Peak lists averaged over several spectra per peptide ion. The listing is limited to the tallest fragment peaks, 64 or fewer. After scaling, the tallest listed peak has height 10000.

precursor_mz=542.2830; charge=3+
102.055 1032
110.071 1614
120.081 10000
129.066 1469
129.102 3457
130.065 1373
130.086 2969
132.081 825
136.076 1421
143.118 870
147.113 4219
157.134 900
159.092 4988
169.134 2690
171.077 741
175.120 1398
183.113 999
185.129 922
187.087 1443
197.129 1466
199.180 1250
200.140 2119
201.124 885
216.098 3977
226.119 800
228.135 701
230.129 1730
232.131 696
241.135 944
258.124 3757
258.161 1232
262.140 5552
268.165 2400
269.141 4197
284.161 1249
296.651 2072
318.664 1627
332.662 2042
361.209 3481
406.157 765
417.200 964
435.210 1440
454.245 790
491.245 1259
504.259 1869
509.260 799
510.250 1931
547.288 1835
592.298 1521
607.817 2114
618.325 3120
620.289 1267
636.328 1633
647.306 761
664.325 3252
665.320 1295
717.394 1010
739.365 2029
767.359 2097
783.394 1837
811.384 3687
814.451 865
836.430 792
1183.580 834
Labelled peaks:
147.113,y1
262.140,y2
361.209,y3
547.288,y4
618.325,y5
717.394,y6
814.451,y7
1183.580,y10
592.298,y10²⁺
216.098,b2
664.325,b6
129.102,y1-H2O
130.086,y1-NH3
647.306,b6-NH3
636.328,a6
157.134,internal-LA-CO
169.134,internal-PV-CO
185.129,internal-LA
197.129,internal-PV
200.140,internal-NI-CO
228.135,internal-NI
230.129,internal-AW-CO
258.124,internal-AW
268.165,internal-PVA
454.245,internal-PVAW
120.081,imm F
159.092,imm W
665.320,b6 iso1
Top candidate: TNILAEFPVAWVDK plus a sodium ion in place of a proton (+21.982 Da), site not determined
Est. probability: 99%
Lower-ranked matches: none in contention
Protein's organism: Escherichia coli

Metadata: The specimen is from Escherichia coli. Fragmentation was carried out by HCD.